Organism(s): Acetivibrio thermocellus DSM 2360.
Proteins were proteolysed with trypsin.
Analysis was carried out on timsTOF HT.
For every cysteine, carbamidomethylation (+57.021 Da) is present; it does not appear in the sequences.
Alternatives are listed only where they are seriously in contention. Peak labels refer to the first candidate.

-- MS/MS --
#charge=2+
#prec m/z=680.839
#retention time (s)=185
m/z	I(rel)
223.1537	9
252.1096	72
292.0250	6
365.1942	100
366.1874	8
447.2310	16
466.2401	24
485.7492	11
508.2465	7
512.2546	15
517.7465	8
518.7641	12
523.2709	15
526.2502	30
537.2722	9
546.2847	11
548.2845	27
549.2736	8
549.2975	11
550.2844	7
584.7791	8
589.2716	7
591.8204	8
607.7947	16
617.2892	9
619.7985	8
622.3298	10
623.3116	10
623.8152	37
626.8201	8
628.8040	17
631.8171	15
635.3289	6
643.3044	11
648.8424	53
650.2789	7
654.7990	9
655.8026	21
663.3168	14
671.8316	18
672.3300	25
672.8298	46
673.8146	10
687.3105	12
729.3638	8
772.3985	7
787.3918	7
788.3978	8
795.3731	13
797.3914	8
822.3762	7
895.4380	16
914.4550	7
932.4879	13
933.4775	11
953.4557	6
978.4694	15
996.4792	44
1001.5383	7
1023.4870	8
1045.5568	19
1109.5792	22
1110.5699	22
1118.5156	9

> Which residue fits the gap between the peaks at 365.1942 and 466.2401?
The interval measures 101.0459 and matches threonine (T), residue mass 101.0477.

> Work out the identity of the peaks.
y3 +HYK (447.2310) | y4 +T (548.2845) | y7 +TVM(ox) (895.4380) | y8 +T (996.4792) | y9 +I (1109.5792) | y10++ +H (623.8152) | b2 +NH (252.1096) | b3 +I (365.1942) | b4 +T (466.2401) | b8 (914.4550) | b9++ +H (526.2502) | b10++ +Y (607.7947) | y8-CH4SO (932.4879) | y8-H2O (978.4694) | y9-H2O++ (546.2847) | y10-CH4SO++ (591.8204) | b5-H2O (549.2736) | b7-H2O (795.3731) | b9-NH3++ (517.7465) | p-CH4SO++ (648.8424) | p-H2O++ (671.8316) | p-NH3++ (672.3300)

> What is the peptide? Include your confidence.
NHITTVM(ox)THYK, secure, 99%

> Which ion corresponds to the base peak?
m/z 365.1942 is due to b3, that is, the first 3 residues (NHI), charge 1+.